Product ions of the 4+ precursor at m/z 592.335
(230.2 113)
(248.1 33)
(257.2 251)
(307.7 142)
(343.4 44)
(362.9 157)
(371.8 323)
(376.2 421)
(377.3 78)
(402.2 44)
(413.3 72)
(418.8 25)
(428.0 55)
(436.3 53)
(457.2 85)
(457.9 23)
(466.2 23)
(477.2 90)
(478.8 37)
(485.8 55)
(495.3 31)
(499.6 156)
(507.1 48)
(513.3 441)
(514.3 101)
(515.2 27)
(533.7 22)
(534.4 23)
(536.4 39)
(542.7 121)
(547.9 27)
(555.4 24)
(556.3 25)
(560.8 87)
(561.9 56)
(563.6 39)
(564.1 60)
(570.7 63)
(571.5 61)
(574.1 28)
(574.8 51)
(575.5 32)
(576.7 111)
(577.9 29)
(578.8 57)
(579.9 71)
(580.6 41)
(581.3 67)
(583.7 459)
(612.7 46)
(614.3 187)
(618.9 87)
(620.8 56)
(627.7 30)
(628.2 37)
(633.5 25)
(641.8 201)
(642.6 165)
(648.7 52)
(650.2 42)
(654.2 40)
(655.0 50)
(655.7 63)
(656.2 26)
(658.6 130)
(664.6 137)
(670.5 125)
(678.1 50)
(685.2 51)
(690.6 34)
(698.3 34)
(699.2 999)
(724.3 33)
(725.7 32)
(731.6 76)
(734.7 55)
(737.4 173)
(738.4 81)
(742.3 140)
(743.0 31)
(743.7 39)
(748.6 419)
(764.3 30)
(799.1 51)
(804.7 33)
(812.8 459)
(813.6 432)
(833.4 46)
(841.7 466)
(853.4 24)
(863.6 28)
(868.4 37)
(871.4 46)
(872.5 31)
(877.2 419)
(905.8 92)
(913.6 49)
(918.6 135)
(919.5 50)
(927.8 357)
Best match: (tmt)-GDRILEVNGVNVEGATHK(tmt)
Reliability: 0.99
Modified residues: a TMT 6/10/11-plex tag on the N-terminus and a TMT 6/10/11-plex tag on K18 | Elemental formula: C96[13C]8H174N28[15N]2O32 | Theoretical neutral mass: 2365.3120 Da | Explained intensity: 54% | Bond coverage: 10 of 17 | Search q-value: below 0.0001 | Species: Mus musculus | Precursor neutral mass: 2365.311 Da | Residues whose order the peaks leave open: G1-D2, R3-E6, V7-V10
Peak annotations:
257.2	y2^2+
307.7	y3^2+
371.8	y5^2+
376.2	y1
377.3	y1 isotope
402.2	b2
457.2	b6^2+
513.3	y2
514.3	y2 isotope
542.7	y8^2+
614.3	y3
641.8	b10^2+
664.6	b17^3+
699.2	b11^2+
742.3	y5
748.6	b12^2+
812.8	b13^2+
841.7	b14^2+
871.4	y6
872.5	y6 isotope
877.2	b15^2+
918.6	b16-H2O^2+
927.8	b16^2+

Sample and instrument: The sample was sourced from Mus musculus. Sample conditions: strain: C57BL/6J background; material: hippocampus; time: postnatal day 20; extract: total proteome (phospho-enrichment flow-through), high-pH reversed-phase fraction; tmt mix: 5 control and 5 Ndr1/2 double knockout hippocampi; fraction: high-pH fraction 4. Protein cleavage by trypsin. Setup: Orbitrap Eclipse, CID. Fragments were measured at unit resolution, so match them within 0.5 m/z.